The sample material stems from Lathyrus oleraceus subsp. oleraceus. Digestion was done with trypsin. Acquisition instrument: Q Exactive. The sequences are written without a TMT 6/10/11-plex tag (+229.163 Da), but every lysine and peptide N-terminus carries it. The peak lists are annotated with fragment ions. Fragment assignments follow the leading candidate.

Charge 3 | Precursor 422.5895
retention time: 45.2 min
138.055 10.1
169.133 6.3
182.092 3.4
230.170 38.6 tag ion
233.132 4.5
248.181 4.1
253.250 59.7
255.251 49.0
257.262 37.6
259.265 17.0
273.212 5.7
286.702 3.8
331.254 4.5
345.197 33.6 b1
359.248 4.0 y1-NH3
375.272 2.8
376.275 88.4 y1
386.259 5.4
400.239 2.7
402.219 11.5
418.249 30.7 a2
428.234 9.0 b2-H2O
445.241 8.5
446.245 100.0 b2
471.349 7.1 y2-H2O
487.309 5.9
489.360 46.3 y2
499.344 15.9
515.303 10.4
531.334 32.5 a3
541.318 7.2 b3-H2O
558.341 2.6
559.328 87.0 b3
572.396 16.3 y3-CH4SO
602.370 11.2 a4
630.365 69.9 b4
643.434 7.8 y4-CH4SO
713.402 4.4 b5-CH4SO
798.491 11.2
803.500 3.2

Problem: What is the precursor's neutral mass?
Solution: From (m/z − 1.00728) × 3 we get 1264.747 Da.

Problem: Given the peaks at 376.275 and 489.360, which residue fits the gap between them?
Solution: Gap of 113.085 observed, consistent with residue mass 113.084 for leucine or isoleucine (L/I).

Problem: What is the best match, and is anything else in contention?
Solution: DTLAM[Oxidation]IK
Certainty: 0.99